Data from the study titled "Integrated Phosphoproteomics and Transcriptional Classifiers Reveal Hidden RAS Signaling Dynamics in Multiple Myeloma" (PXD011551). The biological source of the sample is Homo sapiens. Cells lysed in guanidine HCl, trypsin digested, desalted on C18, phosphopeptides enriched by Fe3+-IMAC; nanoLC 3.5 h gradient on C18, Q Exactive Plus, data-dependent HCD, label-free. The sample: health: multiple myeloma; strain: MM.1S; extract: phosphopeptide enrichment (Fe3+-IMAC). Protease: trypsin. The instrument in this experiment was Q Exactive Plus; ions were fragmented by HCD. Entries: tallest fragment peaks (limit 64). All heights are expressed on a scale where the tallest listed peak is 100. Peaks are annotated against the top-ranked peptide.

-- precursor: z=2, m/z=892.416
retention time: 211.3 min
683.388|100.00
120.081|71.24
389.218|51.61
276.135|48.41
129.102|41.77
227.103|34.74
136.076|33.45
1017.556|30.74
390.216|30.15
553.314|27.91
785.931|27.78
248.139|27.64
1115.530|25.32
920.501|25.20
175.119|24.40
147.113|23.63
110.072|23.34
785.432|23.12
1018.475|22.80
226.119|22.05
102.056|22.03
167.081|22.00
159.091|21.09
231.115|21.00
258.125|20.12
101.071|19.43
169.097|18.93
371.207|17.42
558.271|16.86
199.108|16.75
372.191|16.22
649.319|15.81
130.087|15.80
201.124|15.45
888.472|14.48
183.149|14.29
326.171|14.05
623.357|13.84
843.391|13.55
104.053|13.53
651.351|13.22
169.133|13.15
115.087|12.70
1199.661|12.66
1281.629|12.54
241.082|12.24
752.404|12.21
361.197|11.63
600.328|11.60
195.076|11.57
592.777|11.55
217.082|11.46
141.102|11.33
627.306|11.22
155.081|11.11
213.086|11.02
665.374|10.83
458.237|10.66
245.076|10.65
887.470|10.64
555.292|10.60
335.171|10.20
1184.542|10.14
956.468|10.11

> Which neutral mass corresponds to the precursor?
Using (m/z − 1.00728) × 2, the mass is 1782.817 Da.

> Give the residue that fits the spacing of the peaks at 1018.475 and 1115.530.
gap=97.055; residue=proline (P); residue mass=97.053

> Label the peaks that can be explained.
147.11 → y1 +K
390.22 → y3 +GW
683.39 → y6 +PPV
1018.48 → y9 +PAS[Phospho]
1115.53 → y10 +P
558.27 → y10(2+)
276.14 → b2 +QF
389.22 → b3 +L
129.10 → y1-H2O
130.09 → y1-NH3
752.40 → y7-H3PO4
920.50 → y9-H3PO4
1017.56 → y10-H3PO4
1184.54 → y11-H3PO4
592.78 → y11-H3PO4(2+)
649.32 → y12-H3PO4(2+)
258.13 → b2-H2O
371.21 → b3-H2O
372.19 → b3-NH3
101.07 → a1
248.14 → a2
141.10 → int(PA-CO)
169.10 → int(PA)
120.08 → immonium F
159.09 → immonium W

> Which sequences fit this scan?
1. QFLIS[Phospho]PPAS[Phospho]PPVGWK [99%]

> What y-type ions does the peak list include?
y1, y3, y6, y9 and y10.

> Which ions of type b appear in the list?
b2 and b3.

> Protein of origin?
Calcipressin-1 (RCAN1, P53805), residues 159 to 173; it is shared, with other genes numbering 1.